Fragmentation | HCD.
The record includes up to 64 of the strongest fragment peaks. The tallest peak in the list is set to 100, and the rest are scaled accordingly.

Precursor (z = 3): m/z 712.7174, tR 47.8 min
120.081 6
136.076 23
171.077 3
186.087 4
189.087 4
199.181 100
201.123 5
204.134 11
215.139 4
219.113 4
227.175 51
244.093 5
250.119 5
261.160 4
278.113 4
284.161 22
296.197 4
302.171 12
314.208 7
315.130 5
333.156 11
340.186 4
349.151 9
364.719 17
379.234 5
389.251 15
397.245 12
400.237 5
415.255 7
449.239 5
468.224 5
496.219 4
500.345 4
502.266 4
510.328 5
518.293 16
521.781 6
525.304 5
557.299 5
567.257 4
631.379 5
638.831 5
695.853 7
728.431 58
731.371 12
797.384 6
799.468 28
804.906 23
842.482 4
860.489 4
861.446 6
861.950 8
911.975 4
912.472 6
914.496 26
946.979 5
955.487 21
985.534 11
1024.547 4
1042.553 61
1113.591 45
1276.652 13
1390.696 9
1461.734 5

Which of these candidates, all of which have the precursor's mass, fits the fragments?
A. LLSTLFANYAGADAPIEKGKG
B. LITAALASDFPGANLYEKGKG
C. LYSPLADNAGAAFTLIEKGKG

Best fit: A

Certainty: 0.99
Labelled peaks:
120.081: Imm-F
136.076: Imm-Y
171.077: internal ST-H2O
186.087: internal AN
189.087: internal ST
199.181: a2
201.123: internal LS
204.134: y2
215.139: internal TL
219.113: internal FA
227.175: b2
244.093: internal GAD
250.119: internal NY-CO
261.160: internal LF
278.113: internal NY
284.161: internal LST-H2O
296.197: b3-H2O
302.171: internal LST
314.208: b3
315.130: internal AGAD
333.156: internal FAN
340.186: internal PIE
349.151: internal ANY
364.719: y7++
389.251: y4
397.245: b4-H2O
400.237: y8++
415.255: b4
449.239: y9-NH3++
496.219: internal FANY
510.328: b5-H2O
518.293: y5
521.781: y11++
525.304: internal PIEKG
557.299: y12++
631.379: y6
638.831: y13++
695.853: y14++
728.431: y7
731.371: y15++
799.468: y8
804.906: y16++
842.482: b8-H2O
860.489: b8
861.446: y17++
861.950: y17++ M+1
911.975: y18++
912.472: y18++ M+1
914.496: y9
946.979: y19-NH3++
955.487: y19++
985.534: y10
1024.547: y11-H2O
1042.553: y11
1113.591: y12
1276.652: y13
1390.696: y14
1461.734: y15